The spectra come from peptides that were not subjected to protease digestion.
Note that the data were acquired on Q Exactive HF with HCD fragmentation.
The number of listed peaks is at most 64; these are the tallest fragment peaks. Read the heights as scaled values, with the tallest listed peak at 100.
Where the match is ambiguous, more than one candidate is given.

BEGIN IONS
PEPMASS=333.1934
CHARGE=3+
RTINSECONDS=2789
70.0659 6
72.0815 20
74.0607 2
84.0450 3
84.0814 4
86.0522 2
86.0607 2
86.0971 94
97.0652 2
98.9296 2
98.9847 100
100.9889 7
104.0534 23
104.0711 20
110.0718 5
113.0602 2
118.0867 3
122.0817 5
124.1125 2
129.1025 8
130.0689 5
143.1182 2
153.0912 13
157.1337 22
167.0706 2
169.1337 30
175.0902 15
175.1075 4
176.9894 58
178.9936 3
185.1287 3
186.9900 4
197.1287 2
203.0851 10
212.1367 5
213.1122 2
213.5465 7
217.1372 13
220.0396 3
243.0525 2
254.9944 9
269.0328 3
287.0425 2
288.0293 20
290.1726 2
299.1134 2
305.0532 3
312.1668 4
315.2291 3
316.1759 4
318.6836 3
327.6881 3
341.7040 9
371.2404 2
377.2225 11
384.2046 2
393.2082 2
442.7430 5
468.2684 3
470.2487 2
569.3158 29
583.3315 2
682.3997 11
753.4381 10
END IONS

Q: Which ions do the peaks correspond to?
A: 118.0867: y1 +V, 175.1075: y2 +G, 312.1668: y3 +H, 468.2684: y4 +R, 569.3158: y5 +T, 682.3997: y6 +I, 341.7040: y6(2+), 753.4381: y7 +A, 377.2225: y7(2+), 442.7430: y8(2+) +M, 217.1372: a2, 371.2404: internal-ITR, 72.0815: imm. V, 74.0607: imm. T, 86.0971: imm. L/I, 104.0534: imm. M, 110.0718: imm. H

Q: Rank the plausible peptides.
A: LMAITRHGV (confidence 0.99)